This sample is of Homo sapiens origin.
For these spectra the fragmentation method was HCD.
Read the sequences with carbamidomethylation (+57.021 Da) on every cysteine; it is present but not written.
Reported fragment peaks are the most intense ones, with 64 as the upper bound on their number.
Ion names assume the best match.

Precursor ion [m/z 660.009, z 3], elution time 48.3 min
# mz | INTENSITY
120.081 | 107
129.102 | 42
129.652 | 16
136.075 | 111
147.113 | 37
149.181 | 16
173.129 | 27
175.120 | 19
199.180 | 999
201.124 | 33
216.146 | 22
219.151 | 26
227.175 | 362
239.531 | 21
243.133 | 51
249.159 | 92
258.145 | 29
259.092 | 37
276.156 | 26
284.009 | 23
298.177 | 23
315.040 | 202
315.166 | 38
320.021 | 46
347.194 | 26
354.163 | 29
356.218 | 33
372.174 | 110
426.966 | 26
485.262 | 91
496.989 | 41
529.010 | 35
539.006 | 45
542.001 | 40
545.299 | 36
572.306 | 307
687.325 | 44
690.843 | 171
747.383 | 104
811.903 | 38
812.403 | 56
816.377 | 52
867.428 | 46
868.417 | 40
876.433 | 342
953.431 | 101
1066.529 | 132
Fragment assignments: 147.113 = y1, 276.156 = y2, 347.194 = y3, 258.145 = y5++, 572.306 = y6, 687.325 = y7, 816.377 = y8, 953.431 = y9, 1066.529 = y10, 690.843 = y13++, 747.383 = y14++, 811.903 = y15++, 876.433 = y16++, 227.175 = b2, 356.218 = b3, 485.262 = b4, 129.102 = y1-H2O, 867.428 = y16-H2O++, 199.180 = a2, 173.129 = internal LS-CO, 201.124 = internal LS, 243.133 = internal LE, 259.092 = internal EE, 315.166 = internal SQV, 812.403 = y15++ isotope
Rank 1: LLEELSQVLHEDGPAAEK, 99%
Source protein: Connector enhancer of kinase suppressor of ras 1 (CNKSR1, Q969H4) | Residues: 149-166 | Species: Homo sapiens | Observed mass: 1977.005 Da | Residues the ladder does not order: S6-V8, P14-A15